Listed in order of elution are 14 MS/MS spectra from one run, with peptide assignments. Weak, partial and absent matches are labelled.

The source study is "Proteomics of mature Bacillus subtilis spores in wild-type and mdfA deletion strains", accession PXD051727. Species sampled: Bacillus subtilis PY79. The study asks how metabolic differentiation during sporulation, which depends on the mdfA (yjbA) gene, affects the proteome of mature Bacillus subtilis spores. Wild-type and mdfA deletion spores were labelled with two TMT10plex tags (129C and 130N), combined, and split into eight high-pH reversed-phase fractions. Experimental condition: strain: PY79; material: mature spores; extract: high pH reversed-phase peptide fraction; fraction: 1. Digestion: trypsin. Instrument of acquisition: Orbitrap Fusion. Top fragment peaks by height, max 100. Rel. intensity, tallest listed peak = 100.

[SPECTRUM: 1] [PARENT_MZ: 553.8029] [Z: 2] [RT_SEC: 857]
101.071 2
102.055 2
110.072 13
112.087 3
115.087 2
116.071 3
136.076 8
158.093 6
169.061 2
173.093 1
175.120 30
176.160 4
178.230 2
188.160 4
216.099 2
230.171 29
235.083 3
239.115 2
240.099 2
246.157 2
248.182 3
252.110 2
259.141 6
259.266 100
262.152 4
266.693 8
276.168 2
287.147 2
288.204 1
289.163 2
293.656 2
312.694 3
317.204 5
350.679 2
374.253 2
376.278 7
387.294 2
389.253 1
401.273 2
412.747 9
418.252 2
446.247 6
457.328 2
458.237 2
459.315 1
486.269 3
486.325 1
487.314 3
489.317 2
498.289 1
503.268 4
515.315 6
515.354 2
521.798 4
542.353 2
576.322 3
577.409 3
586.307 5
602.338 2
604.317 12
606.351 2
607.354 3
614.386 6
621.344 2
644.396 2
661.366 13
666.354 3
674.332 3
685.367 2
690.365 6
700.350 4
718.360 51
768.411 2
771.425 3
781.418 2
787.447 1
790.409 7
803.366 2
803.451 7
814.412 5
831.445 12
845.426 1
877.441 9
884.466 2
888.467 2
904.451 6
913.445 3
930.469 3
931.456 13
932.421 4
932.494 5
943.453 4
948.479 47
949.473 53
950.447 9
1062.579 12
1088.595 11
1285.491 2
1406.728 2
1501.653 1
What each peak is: E immonium 102.055, R-NH3 immonium 112.087, y1-NH3 158.093, y1 175.120, whole tag 230.171, y2-NH3 259.141, y2 276.168, b1 317.204, y3 389.253, a2 418.252, b2 446.247, y4-NH3 486.269, b3 503.268, a4 576.322, b4-H2O 586.307, b4 604.317, y6 661.366, a5 690.365, b5-H2O 700.350, b5 718.360, y7 790.409, a6 803.451, b6-NH3 814.412, b6 831.445, b7 932.494
First choice: (tmt)-SEGTNITR (99%)
Intensity explained: 34%

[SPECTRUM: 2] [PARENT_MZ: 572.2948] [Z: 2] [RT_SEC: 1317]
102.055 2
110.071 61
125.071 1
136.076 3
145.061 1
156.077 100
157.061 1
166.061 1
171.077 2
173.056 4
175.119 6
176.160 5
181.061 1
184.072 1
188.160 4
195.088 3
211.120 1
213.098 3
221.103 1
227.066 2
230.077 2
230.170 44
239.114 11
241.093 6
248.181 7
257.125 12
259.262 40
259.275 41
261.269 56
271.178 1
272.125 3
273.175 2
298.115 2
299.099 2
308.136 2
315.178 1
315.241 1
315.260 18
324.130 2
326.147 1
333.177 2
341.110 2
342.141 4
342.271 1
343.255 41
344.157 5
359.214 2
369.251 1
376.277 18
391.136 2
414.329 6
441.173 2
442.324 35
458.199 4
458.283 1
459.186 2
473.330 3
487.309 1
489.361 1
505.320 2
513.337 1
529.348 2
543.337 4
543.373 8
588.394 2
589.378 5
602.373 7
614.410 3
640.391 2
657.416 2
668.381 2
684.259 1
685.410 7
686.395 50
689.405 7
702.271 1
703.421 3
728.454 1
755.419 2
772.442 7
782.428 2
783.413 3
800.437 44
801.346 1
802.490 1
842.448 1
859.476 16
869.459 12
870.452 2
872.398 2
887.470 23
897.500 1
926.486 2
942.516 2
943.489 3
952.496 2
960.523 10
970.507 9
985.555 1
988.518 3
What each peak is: E immonium 102.055, H immonium 110.071, y1 156.077, int N(deam)N 230.077, whole tag 230.170, y2-H2O 239.114, y2 257.125, a1 315.260, y3-H2O 326.147, b1 343.255, y3 344.157, a2 414.329, y4-NH3 441.173, b2 442.324, y4 458.199, a3 543.373, b4-H2O 668.381, y6-H2O 684.259, b4 686.395, y6 702.271, a5 772.442, b5-H2O 782.428, b5-NH3 783.413, b5 800.437, y7 801.346, a6 859.476, b6-H2O 869.459, b6 887.470, a7 960.523, b7-H2O 970.507, b7 988.518
First choice: (tmt)-LVEN(deam)NSTH (55%); (tmt)-LVENN(deam)STH (45%)
Localization is not certain.

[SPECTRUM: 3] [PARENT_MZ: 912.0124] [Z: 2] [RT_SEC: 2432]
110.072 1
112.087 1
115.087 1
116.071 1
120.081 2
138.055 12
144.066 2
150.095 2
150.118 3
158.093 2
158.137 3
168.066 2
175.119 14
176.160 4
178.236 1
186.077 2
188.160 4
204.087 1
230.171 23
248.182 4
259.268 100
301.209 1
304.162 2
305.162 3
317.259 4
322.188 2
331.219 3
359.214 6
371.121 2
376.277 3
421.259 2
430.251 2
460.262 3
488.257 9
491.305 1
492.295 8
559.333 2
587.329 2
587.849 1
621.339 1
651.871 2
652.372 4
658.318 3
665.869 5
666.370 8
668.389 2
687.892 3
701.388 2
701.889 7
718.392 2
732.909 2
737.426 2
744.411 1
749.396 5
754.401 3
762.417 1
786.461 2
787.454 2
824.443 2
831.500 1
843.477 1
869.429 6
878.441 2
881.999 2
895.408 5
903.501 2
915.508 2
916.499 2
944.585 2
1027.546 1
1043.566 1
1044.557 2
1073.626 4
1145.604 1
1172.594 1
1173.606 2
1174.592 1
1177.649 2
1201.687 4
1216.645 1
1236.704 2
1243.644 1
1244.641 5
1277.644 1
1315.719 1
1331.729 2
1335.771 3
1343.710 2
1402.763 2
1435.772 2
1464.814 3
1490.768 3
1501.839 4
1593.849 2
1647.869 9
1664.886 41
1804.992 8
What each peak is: R-NH3 immonium 112.087, F immonium 120.081, y1-NH3 158.093, y1 175.119, whole tag 230.171, y2-NH3 305.162, y2 322.188, a1 331.219, b1 359.214, y3 421.259, a2 460.262, b2 488.257, y4 492.295, a3 559.333, b3 587.329, y5 621.339, b7^2 665.869, b7^2 M+1 666.370, b8^2 701.388, b8^2 M+1 701.889, int K(tmt)EQE 744.411, y6 749.396, y7 878.441, b4 944.585, b5 1073.626, b6 1201.687
First choice: (tmt)-EEVK(tmt)EQEAVFR via the M+1 peak (99%)
Intensity explained: 28%

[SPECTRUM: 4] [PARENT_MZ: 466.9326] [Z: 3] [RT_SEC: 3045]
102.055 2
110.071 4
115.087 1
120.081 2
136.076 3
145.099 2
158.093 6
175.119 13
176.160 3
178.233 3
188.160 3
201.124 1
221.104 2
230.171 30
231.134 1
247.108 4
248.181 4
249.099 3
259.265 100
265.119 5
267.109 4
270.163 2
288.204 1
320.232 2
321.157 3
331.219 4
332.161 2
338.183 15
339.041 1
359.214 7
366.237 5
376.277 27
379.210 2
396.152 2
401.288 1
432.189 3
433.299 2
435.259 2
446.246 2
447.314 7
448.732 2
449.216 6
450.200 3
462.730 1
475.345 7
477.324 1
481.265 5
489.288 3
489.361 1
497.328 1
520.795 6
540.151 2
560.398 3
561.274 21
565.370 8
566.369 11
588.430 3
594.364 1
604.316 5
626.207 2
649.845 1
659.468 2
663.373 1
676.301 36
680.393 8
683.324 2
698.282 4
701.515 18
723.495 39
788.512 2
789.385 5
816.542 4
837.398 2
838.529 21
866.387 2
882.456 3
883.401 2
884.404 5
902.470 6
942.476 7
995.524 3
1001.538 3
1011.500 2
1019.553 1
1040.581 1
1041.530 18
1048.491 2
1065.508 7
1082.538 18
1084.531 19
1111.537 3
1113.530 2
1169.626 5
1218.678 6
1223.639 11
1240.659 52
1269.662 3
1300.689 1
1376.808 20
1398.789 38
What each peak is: E immonium 102.055, whole tag 230.171, a1 331.219, b1 359.214, y1 376.277, b2 446.246, y2 475.345, y7^2 520.795, b3 561.274, y3 588.430, b4 698.282, y4 701.515, y5 838.529, y7 1040.581, parent 1398.789
First choice: (tmt)-ESDDLLVK(tmt) + a sodium ion in place of a proton (+21.982 Da) (site open) (90%)

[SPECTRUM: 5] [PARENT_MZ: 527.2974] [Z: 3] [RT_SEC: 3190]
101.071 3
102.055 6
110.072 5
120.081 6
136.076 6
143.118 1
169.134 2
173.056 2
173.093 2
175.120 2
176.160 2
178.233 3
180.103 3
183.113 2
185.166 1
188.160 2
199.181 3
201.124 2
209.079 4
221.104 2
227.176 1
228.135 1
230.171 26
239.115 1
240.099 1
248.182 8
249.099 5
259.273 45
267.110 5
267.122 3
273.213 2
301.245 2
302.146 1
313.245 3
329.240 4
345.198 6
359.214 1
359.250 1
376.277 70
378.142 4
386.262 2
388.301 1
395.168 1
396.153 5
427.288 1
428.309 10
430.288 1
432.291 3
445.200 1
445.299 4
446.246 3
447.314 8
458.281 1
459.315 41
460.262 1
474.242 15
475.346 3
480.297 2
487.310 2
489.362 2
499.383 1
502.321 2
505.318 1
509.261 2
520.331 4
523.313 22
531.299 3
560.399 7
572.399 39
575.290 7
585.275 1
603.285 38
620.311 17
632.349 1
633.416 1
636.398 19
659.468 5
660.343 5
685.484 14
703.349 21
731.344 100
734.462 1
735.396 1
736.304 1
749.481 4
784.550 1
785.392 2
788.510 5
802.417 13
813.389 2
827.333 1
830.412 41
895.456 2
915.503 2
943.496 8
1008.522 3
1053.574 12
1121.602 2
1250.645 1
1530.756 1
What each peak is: Q immonium 101.071, E immonium 102.055, int LL-CO 199.181, int LL 227.176, int QV 228.135, whole tag 230.171, b1 345.198, y1-NH3 359.250, y1 376.277, a2 446.246, y2-CH4SO 459.315, b2 474.242, y6-NH3^2 480.297, y2 523.313, y3-CH4SO 572.399, a3 575.290, b3-H2O 585.275, b3 603.285, y3 636.398, y4-CH4SO 685.484, a4 703.349, b4 731.344, y4 749.481, y5-CH4SO 784.550, a5 802.417, b5-NH3 813.389, b5 830.412, a6 915.503, b6 943.496
First choice: (tmt)-DEEQVLLM(ox)K(tmt) via the M+1 peak (99%)
Intensity explained: 66%

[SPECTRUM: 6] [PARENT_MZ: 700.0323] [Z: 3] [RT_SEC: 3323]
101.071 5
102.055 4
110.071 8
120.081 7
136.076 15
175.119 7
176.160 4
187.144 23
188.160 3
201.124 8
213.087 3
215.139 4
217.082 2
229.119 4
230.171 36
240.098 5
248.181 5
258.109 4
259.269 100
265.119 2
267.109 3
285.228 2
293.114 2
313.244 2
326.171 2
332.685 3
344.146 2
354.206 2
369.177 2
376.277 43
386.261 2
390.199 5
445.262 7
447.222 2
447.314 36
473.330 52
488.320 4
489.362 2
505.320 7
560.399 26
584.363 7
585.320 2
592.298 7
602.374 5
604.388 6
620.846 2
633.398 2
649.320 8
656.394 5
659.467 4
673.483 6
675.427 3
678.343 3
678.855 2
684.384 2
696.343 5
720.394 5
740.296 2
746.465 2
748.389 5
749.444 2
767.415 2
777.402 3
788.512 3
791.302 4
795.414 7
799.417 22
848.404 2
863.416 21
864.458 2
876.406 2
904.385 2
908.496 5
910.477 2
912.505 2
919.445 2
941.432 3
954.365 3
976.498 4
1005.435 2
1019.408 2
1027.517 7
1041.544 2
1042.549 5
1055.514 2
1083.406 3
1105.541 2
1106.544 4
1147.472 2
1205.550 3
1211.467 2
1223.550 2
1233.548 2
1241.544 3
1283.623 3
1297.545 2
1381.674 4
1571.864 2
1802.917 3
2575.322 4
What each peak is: Q immonium 101.071, E immonium 102.055, F immonium 120.081, whole tag 230.171, y1 376.277, b2 445.262, y2 473.330, y3-H2O 584.363, b4-CH4SO 585.320, b3 592.298, y3 602.374, b4 649.320, a5 720.394, b5 748.389, y4 749.444, b6-CH4SO 799.417, b6 863.416, b7-CH4SO 912.505, b7 976.498, b8-CH4SO 1041.544, b8-CH4SO M+1 1042.549, b8 1105.541, b8 M+1 1106.544
First choice: (tmt)-SQM(ox)GVDIEQNFEPK(tmt) via the M+2 peak (95%)
Intensity explained: 37%

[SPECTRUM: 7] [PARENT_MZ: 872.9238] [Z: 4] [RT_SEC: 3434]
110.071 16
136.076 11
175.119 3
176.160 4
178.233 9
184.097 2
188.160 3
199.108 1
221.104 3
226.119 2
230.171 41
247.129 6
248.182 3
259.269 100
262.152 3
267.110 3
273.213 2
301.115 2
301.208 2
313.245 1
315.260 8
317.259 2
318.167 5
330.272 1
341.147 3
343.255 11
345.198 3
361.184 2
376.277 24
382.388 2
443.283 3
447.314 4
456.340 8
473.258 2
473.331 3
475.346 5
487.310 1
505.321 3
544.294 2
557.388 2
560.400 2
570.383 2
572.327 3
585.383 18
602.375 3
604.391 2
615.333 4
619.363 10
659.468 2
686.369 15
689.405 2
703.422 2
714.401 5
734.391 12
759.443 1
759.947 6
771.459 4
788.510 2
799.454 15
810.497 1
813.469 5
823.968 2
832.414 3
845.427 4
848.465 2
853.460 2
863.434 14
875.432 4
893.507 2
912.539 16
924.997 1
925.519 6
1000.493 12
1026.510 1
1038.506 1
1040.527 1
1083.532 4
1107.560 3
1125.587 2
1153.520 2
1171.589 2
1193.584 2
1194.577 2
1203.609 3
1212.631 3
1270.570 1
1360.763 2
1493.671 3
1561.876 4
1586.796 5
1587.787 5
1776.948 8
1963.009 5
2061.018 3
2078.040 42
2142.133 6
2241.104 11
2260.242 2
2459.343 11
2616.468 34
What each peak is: H immonium 110.071, Y immonium 136.076, whole tag 230.171, a1 315.260, int PQD 341.147, b1 343.255, y1 376.277, b2 456.340, y2-H2O 487.310, y2 505.321, a3 557.388, b3 585.383, y3 619.363, y4 734.391, b5 810.497, y5-H2O 845.427, y5 863.434, b18^3 875.432, b6 925.519, y6 1000.493, y7-CH4SO 1083.532, b8 1203.609, b11 1776.948, b13 1963.009, b14-NH3 2061.018, b14 2078.040, b15 2241.104
First choice: (tmt)-IIEPQDYDK(tmt)TDADDYVM(ox)HEDNEK(tmt) via the M+2 peak (99%)
Intensity explained: 44%

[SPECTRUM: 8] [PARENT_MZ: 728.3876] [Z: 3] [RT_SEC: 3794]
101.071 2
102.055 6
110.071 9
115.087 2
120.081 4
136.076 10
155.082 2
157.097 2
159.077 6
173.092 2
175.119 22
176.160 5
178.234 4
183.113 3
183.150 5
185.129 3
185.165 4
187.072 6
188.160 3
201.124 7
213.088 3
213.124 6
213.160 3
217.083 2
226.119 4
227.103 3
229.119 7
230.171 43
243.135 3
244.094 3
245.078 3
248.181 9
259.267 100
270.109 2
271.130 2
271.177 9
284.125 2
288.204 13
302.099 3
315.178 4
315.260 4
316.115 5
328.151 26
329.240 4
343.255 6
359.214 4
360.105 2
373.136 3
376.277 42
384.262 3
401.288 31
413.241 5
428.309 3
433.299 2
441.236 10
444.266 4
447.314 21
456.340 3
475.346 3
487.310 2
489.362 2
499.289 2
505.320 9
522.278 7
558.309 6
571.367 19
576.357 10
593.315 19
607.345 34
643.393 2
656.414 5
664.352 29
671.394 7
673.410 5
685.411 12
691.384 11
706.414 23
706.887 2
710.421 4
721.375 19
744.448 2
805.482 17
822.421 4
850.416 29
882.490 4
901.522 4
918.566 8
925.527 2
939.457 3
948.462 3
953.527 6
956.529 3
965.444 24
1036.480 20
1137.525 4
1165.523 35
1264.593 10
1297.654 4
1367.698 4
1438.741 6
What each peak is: E immonium 102.055, Y immonium 136.076, whole tag 230.171, int GEN(deam) 302.099, int EN(deam)A 316.115, b1 359.214, int AGEN(deam) 373.136, y1 376.277, int AEVI 413.241, y2 447.314, b2 522.278, b3 593.315, y3 607.345, b4 664.352, y4 706.414, b5 721.375, y5 805.482, a6 822.421, b6 850.416, y6 918.566, b7 965.444, b8 1036.480, a9 1137.525, b9 1165.523, b10 1264.593
First choice: (tmt)-EYAAGEN(deam)AEVIVVC(cam)AK(tmt) via the M+1 peak (90%)
Intensity explained: 46%

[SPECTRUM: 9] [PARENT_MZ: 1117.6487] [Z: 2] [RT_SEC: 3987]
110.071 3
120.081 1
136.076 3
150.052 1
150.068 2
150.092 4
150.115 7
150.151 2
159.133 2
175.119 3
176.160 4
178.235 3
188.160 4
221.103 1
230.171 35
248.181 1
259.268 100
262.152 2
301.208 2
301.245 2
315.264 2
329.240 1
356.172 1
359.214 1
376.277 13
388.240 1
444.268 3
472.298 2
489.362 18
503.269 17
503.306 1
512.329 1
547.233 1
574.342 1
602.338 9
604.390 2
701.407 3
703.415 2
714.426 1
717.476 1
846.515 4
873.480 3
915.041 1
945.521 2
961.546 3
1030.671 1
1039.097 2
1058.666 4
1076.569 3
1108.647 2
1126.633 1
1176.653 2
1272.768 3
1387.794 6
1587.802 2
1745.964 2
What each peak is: whole tag 230.171, b1 301.208, y1 376.277, b2 388.240, y2 489.362, b3 503.269, a4 574.342, b4 602.338, y3 604.390, b5 701.407, y4 717.476, y5 846.515, y6 961.546, a6 1030.671, b6 1058.666, y7 1076.569, parent-NH3^2 1108.647, b8 1272.768, b9 1387.794
First choice: (tmt)-ASDVVK(tmt)VDDELDLK(tmt) via the M+1 peak (99%)
Intensity explained: 42%

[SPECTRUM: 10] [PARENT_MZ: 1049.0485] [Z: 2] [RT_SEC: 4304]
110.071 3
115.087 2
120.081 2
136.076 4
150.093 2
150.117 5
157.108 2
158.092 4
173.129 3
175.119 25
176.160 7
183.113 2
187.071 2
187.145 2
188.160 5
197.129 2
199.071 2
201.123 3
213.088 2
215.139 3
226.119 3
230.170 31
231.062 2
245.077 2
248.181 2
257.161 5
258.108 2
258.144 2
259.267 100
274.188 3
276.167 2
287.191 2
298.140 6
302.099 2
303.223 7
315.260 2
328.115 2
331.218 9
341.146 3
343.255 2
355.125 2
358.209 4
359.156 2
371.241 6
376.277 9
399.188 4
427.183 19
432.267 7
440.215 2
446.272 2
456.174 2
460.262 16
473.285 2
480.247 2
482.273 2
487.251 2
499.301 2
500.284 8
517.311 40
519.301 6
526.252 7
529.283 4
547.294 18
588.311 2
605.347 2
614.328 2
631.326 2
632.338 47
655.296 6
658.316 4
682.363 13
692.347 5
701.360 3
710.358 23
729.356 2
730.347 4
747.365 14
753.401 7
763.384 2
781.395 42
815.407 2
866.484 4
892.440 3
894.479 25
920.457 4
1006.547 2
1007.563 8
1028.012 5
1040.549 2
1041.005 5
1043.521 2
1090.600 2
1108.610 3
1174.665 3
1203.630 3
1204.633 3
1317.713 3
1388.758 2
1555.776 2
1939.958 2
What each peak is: Y immonium 136.076, y1-H2O 157.108, y1-NH3 158.092, int TV-CO 173.129, y1 175.119, int TV-H2O 183.113, int DA 187.071, int LT-CO 187.145, int LT-H2O 197.129, int TV 201.123, int LT 215.139, whole tag 230.170, int N(deam)D 231.062, int EN(deam) 245.077, y2-NH3 257.161, int DAA 258.108, y2 274.188, int N(deam)DA 302.099, a1 303.223, b1 331.218, y3-NH3 358.209, int DAAT 359.156, a2 432.267, y4 446.272, b2 460.262, y5-H2O 499.301, y5-NH3 500.284, y5 517.311, a3 519.301, b3-H2O 529.283, b3 547.294, y6-H2O 614.328, y6 632.338, a4 682.363, b4-H2O 692.347, b4 710.358, y7-H2O 729.356, y7 747.365, a5 753.401, b5-H2O 763.384, b5 781.395, a6 866.484, b6 894.479, b7 1007.563, b8-H2O 1090.600, b8 1108.610, y11 1203.630, y11 M+1 1204.633
First choice: (tmt)-TESYAILTLEN(deam)DAATVR (90%)
Intensity explained: 61%

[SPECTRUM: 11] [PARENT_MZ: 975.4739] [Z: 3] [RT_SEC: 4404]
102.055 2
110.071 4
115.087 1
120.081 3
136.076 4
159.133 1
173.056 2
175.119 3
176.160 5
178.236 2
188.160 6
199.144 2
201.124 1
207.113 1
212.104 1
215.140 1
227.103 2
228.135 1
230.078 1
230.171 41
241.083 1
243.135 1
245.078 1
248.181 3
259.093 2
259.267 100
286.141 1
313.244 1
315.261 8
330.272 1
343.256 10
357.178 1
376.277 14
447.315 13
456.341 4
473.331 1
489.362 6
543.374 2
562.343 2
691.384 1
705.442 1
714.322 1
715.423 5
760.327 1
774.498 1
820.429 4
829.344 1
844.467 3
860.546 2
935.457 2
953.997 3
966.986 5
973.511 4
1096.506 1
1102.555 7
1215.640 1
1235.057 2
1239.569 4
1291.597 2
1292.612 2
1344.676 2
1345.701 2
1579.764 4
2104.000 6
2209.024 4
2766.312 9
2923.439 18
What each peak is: E immonium 102.055, whole tag 230.171, a1 315.261, b1 343.256, y1 376.277, y2 447.315, b2 456.341, b3 543.374, y3 562.343, y4 691.384, b5 715.423, y5 820.429, b6 844.467, y6 935.457, b7 973.511, y16-NH3^2 1096.506, b8 1102.555, b9 1215.640, y9 1292.612, b10 1344.676, y11 1579.764, b16 2104.000, y16 2209.024, parent 2923.439
First choice: (tmt)-ILSGDEEEIEMRDLEDEEDAK(tmt) via the M+1 peak (99%)
Intensity explained: 45%

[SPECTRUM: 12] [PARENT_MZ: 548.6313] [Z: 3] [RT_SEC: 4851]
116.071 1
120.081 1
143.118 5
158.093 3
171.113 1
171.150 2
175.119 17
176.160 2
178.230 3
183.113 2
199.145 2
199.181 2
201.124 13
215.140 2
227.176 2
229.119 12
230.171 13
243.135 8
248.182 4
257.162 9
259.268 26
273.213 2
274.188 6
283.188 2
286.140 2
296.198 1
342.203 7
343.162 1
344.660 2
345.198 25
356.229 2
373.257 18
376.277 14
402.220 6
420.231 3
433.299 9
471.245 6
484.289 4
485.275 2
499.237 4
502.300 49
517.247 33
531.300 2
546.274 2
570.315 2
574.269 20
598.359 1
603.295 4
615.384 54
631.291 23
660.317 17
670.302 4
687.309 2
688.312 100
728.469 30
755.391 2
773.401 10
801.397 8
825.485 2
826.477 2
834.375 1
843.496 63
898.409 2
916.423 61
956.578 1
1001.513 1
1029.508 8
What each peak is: int GI-CO 143.118, y1-NH3 158.093, int GI 171.113, int VV-CO 171.150, y1 175.119, int VV 199.145, int LL-CO 199.181, int ID-CO 201.124, int LE-CO 215.140, int LL 227.176, int ID 229.119, whole tag 230.171, int LE 243.135, y2-NH3 257.162, y2 274.188, int GID 286.140, int IDL 342.203, int GGID 343.162, b1 345.198, y3-NH3 356.229, y3 373.257, b2 402.220, int DLLE 471.245, y4-H2O 484.289, y4-NH3 485.275, b3-H2O 499.237, y4 502.300, b3 517.247, a4 546.274, b4 574.269, y5-NH3 598.359, a5 603.295, y5 615.384, b5 631.291, a6 660.317, b6-H2O 670.302, b6 688.312, y6 728.469, a7 773.401, b7 801.397, y7-H2O 825.485, y7-NH3 826.477, y7 843.496, b8-H2O 898.409, b8 916.423, y8 956.578, a9 1001.513, b9 1029.508
First choice: (tmt)-N(deam)GDGGGIDLLEVVR (99%)
Intensity explained: 89%

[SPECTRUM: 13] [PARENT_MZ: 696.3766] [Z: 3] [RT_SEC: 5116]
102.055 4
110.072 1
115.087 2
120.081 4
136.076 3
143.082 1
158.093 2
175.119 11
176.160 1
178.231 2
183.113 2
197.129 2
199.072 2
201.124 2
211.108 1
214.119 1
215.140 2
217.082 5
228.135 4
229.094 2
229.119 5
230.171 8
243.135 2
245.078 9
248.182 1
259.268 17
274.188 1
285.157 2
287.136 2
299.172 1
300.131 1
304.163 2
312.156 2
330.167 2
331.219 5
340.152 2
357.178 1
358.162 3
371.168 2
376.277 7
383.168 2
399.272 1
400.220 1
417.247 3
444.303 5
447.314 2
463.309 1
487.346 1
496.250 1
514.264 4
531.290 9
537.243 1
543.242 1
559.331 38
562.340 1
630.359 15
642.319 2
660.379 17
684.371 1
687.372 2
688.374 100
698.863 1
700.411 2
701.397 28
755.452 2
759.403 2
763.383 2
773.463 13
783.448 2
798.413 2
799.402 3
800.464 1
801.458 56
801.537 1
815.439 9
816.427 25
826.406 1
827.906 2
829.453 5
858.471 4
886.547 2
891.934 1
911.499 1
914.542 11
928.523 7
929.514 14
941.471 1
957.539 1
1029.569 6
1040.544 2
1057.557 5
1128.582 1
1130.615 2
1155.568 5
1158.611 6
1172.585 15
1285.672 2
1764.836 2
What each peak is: E immonium 102.055, y1-NH3 158.093, y1 175.119, int LD-CO 201.124, int VN 214.119, int EI-CO 215.140, int DE-CO 217.082, int LN 228.135, int LD 229.119, whole tag 230.171, int EI 243.135, int DE 245.078, int NAV 285.157, y2-NH3 287.136, int LNA 299.172, y2 304.163, b1 331.219, int LDE-H2O 340.152, int ELN 357.178, int LDE 358.162, y3-NH3 400.220, y3 417.247, b2 444.303, y4-NH3 514.264, y4 531.290, b3 559.331, y5 630.359, a4 660.379, y6-NH3 684.371, b4 688.374, y6 701.397, a5 773.463, b5-H2O 783.448, y7-NH3 798.413, b5 801.458, y7 815.439, a6 886.547, y8-NH3 911.499, b6 914.542, y8 928.523, b7 1029.569, y9-NH3 1040.544, y9 1057.557, a8 1130.615, y10-NH3 1155.568, b8 1158.611, y10 1172.585, y11 1285.672
First choice: (tmt)-TLDEIIN(deam)ELNAVNLER via the M+1 peak (90%)
Intensity explained: 75%

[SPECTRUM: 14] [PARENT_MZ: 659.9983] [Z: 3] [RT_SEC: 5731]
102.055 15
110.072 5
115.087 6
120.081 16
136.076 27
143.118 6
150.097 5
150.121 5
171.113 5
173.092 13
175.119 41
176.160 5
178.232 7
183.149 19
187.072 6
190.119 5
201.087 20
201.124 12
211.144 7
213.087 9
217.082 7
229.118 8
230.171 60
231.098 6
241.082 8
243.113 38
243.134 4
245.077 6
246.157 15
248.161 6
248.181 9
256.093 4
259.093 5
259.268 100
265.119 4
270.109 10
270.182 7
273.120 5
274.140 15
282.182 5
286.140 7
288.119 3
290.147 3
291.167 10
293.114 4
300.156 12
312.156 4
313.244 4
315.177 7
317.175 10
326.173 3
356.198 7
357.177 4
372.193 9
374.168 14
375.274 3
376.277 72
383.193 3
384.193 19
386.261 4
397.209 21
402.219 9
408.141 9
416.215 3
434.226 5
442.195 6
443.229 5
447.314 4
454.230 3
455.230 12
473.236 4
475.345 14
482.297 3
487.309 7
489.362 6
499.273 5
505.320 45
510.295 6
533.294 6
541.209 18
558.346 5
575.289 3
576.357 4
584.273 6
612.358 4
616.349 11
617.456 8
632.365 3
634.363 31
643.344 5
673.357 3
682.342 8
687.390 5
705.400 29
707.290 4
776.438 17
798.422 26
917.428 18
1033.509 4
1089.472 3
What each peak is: E immonium 102.055, Y immonium 136.076, whole tag 230.171, b3 270.109, int PIA 282.182, int IAD 300.156, int DPI 326.173, y1 376.277, b4 383.193, int DPIA 397.209, int YED 408.141, b5 454.230, y2-H2O 487.309, y2 505.320, int PIADL 510.295, y3-H2O 616.349, y3 634.363, int PIADLY 673.357, b7 682.342, y4-H2O 687.390, y4 705.400, y5 776.438, b10 1089.472
First choice: GDPIADLYEDIAAEEK(tmt) (99%)
Intensity explained: 35%